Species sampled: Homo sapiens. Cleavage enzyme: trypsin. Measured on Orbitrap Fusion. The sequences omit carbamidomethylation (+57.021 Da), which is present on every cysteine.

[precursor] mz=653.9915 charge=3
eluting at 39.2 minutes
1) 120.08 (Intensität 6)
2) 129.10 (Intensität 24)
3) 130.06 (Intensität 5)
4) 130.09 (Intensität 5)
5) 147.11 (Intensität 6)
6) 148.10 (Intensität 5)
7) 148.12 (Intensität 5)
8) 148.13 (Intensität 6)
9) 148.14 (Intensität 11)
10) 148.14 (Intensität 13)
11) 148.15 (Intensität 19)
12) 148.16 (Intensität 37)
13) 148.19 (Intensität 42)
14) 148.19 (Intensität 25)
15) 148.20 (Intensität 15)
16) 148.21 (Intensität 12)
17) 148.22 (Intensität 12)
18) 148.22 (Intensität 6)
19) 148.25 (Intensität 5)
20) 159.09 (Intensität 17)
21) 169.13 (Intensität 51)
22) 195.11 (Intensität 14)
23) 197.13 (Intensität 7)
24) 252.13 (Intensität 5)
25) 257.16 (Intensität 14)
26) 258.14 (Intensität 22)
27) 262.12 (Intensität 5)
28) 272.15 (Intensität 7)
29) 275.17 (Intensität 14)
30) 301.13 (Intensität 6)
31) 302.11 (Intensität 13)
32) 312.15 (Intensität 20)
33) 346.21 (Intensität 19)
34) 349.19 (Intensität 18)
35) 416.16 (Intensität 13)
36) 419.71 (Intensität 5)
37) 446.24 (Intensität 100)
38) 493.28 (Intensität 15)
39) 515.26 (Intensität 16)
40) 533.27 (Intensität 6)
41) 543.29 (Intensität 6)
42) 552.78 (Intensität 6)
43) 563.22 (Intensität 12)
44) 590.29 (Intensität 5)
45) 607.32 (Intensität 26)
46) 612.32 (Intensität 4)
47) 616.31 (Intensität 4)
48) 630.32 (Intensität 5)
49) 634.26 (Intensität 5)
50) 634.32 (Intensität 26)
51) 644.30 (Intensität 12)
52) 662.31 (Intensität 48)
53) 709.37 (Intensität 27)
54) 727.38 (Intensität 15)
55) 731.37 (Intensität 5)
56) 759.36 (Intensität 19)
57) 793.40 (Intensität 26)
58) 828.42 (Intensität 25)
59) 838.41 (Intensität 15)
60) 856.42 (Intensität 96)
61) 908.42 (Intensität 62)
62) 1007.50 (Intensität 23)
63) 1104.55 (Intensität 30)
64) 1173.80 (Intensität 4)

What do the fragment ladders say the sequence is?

The precursor m/z of 653.9915 at charge 3+ translates to a neutral mass of 1958.953 Da.

y ladder as read from the C-terminus, with water plus a proton (19.018) as the base:
y1 147.11: +128.09 = K
y2 275.17: +128.06 = Q
y3 346.21: +71.04 = A
y4 493.28: +147.07 = F
y5 607.32: +114.04 = N
y6 793.40: +186.08 = W
y7 908.42: +115.02 = D
y8 1007.50: +99.08 = V
y9 1104.55: +97.05 = P
From the last y ion to the whole peptide (MH+): 855.41 = an open gap

b ions in order from the N-terminus, measured from a proton (1.007):
b2 195.11: +194.10 = perhaps P + P
b 446.24: +251.13 = an open gap
b 543.29: +97.05 = P
b 727.38: +184.09 = a gap consistent with P + S
b 856.42: +129.04 = E

Reading, N- to C-terminus: {194.10}{251.13}P{184.09}EPVDWNFAQK (unresolved stretches are given as masses).

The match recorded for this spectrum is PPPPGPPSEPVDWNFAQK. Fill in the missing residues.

194.10: PP, 194.106 by calculation
251.13: PPG, 251.127 by calculation
184.09: PS, 184.085 by calculation
Whole peptide: calculated 1958.953 Da, measured 1958.953.

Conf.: very high, 99%
Annotated peaks:
120.08 immonium F
129.10 y1-H2O
130.09 y1-NH3
147.11 y1
159.09 immonium W
169.13 PV-CO internal
195.11 b2
197.13 PV internal
252.13 PPG internal
257.16 y2-H2O
258.14 y2-NH3
262.12 NF internal
275.17 y2
301.13 WN internal
302.11 DW internal
312.15 PVD internal
346.21 y3
349.19 PPPG internal
416.16 DWN internal
446.24 b5
493.28 y4
533.27 PPGPPS internal
543.29 b6
552.78 y9++
563.22 DWNF internal
590.29 y5-NH3
607.32 y5
709.37 b8-H2O
727.38 b8
793.40 y6
828.42 a9
838.41 b9-H2O
856.42 b9
908.42 y7
1007.50 y8
1104.55 y9